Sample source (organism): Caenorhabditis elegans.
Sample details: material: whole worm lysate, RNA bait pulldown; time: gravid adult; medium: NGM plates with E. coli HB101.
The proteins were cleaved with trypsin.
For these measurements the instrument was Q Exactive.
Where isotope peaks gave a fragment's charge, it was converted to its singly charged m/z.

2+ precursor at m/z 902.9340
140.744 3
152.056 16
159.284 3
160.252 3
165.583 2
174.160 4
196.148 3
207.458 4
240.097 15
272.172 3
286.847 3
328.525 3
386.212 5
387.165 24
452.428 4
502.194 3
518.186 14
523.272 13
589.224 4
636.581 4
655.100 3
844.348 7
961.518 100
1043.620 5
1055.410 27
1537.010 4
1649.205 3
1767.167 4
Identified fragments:
- 272.172: y2
- 386.212: y3
- 523.272: y4
- 961.518: y8
- 387.165: b3
- 502.194: b4
- 844.348: b7
Candidate: [Gln->pyro-Glu]-QFQDDNIPIEVHNPR (confidence 0.90)
Calculated monoisotopic mass: 1803.8540 Da; Error: -0.3 ppm; Explained intensity: 54%; Bonds covered: 6 of 14; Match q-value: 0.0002; Species: Caenorhabditis elegans; Neutral mass: 1803.853 Da; Order not shown by the fragments: Q1-Q3, D5-I7, P8-V11, P14-R15